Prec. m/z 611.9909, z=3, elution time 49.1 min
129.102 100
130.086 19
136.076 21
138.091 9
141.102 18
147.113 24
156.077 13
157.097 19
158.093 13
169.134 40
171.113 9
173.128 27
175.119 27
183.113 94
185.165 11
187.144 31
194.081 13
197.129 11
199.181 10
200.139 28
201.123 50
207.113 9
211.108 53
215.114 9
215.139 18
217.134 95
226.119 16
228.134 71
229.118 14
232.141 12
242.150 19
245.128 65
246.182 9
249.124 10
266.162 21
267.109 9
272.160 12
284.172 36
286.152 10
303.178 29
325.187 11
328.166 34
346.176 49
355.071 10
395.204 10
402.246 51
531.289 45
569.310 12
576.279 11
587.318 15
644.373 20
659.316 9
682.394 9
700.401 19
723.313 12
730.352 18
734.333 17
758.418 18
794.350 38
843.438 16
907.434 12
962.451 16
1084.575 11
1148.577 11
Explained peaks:
129.102: y1-H2O
130.086: y1-NH3
136.076: immonium Y
147.113: y1
200.139: a2
207.113: y3^2+
211.108: b2-NH3
228.134: b2
242.150: internal LGA
266.162: y2-H2O
272.160: internal TLG
284.172: y2
325.187: b3
328.166: internal PFT-H2O
346.176: internal PFT
395.204: y3-H2O
576.279: y4
587.318: internal PFTLGA
659.316: y5-CH4SO
723.313: y5
730.352: y6-CH4SO
794.350: y6
843.438: y7-CH4SO
907.434: y7
1084.575: y10-CH4SO
1148.577: y10
Top candidate: LNPFTLGALIAM(ox)YEHK 99%
Error: +0.8 ppm
Matched intensity: 42%
Bonds covered: 10 of 15
Measured neutral mass: 1832.951 Da
Order not shown by the fragments: L1-N2, F4-L6, G7-L9
Likely co-fragmented peptide: DLKDFDLDINLEVAGR, 3+, precursor 611.65. Ions: y1 175.119, b2 229.118, y2 232.141, y3 303.178, y4 402.246, y5 531.289, y6 644.373, b6 734.333, y7 758.418, b8 962.451

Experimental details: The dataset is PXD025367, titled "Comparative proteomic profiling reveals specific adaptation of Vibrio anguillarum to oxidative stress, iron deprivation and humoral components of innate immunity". Protease: trypsin. Spectra from Q Exactive, fragmentation method HCD.